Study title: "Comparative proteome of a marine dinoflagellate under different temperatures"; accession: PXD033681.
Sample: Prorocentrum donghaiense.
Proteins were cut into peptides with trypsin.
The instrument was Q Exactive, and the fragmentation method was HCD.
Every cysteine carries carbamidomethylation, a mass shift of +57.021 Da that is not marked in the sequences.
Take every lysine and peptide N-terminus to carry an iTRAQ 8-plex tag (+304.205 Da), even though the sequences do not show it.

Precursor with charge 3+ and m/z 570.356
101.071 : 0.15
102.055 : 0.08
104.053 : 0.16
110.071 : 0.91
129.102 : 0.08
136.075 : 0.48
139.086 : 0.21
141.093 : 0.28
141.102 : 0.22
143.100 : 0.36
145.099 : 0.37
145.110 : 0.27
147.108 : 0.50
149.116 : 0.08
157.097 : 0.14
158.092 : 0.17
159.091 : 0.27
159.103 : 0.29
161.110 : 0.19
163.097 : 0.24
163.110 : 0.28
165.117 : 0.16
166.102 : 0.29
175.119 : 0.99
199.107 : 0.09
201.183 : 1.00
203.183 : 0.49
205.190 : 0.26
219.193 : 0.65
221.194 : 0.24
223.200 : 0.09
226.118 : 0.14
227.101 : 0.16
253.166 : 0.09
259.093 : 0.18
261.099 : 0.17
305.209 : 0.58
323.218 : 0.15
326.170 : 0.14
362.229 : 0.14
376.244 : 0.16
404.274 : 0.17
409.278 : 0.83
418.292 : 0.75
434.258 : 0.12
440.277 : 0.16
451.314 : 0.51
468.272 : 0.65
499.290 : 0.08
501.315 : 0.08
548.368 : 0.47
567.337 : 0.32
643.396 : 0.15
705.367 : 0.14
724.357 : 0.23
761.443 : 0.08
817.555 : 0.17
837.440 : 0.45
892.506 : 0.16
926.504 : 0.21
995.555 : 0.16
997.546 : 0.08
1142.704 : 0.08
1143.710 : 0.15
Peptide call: YVPLDLRPK
Assignment confidence: firm, 98%
PTMs: only the fixed ones; Calculated mass: 1708.0497 Da; From protein: 60S ribosomal protein L35 (PCOR1329_LOCUS31810, A0ABN9SR29); Residues: 107-115; Precursor neutral mass: 1708.046 Da
Marked peaks: 136.075: imm. Y | 305.209: tag ion | 326.170: internal PLD | 409.278: y4++ | 440.277: a1+ | 451.314: y1+ | 468.272: b1+ | 548.368: y2+ | 567.337: b2+ | 817.555: y4+ | 892.506: b5+ | 1142.704: y7+